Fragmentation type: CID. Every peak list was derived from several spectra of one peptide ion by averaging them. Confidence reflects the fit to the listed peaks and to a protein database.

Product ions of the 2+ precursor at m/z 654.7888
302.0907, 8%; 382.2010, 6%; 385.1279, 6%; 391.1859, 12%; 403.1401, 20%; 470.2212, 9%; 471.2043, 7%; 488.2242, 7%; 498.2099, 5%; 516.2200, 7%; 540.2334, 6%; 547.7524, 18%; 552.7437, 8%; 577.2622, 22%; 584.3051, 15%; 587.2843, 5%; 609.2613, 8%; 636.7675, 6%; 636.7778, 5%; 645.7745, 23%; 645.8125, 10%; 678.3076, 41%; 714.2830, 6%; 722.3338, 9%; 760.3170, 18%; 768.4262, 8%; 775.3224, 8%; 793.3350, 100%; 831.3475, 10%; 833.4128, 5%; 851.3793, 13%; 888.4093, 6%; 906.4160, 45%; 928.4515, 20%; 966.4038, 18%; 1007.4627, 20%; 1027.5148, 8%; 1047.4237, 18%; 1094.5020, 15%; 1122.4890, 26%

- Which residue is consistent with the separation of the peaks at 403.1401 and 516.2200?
  The distance between the peaks is 113.0799, which fits the residue mass of leucine or isoleucine (L/I), 113.0841.

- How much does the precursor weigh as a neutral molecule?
  Using (m/z − 1.00728) × 2, the mass is 1307.563 Da.

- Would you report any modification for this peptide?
  No, none.

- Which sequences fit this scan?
  GEDTLDTWSER
Match confidence: 0.99
Alternatives: none found

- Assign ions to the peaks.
  m/z 302.09: b3
m/z 385.13: b4-H2O
m/z 391.19: y3
m/z 403.14: b4
m/z 488.22: a5
m/z 498.21: b5-H2O
m/z 516.22: b5
m/z 552.74: y9-H2O++
m/z 577.26: y4
m/z 645.77: prec-H2O++
m/z 678.31: y5
m/z 714.28: b7-H2O
m/z 775.32: y6-H2O
m/z 793.34: y6
m/z 888.41: y7-H2O
m/z 906.42: y7
m/z 1007.46: y8
m/z 1122.49: y9

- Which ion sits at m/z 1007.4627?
  The peak at m/z 1007.4627 is assigned to y8, which represents the last 8 residues (TLDTWSER), charge 1+.

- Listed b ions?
  b3, b4 and b5.